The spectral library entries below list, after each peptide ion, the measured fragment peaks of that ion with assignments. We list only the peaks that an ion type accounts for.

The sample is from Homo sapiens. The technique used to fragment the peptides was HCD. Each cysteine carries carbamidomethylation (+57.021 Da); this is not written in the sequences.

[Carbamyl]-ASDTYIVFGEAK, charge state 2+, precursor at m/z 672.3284
115.050/0.457(b1+) 120.081/1.000(Imm-F) 129.102/0.624(y1-H2O+) 130.086/0.127(y1-NH3+) 136.075/0.395(Imm-Y) 147.112/0.238(y1+) 200.139/0.086(y2-H2O+) 201.123/0.076(y2-NH3+) 202.081/0.093(b2+) 203.066/0.078(internal-SD)
205.097/0.081(internal-FG) 217.082/0.104(internal-DT) 218.149/0.503(y2+) 219.149/0.533(internal-VF-CO) 237.123/0.102(internal-TY-CO) 247.144/0.259(internal-VF) 249.159/0.087(internal-YI-CO) 258.108/0.116(internal-GEA) 265.118/0.122(internal-TY) 277.154/0.114(internal-YI)
286.103/0.312(internal-SDT-H2O) 299.098/0.119(b3-H2O+) 304.113/0.176(internal-SDT) 317.109/0.100(b3+) 329.181/0.121(y3-H2O+) 334.139/0.237(internal-FGE) 378.202/0.070(internal-TYI) 400.146/0.360(b4-H2O+) 404.213/0.432(y4+) 405.176/0.122(internal-FGEA)
418.156/0.199(b4+) 551.281/0.547(y5+) 563.209/0.175(b5-H2O+) 650.351/0.392(y6+) 763.434/0.269(y7+) 926.497/0.121(y8+) 927.500/0.130(y8+ M+1)
Posterior probability: 99%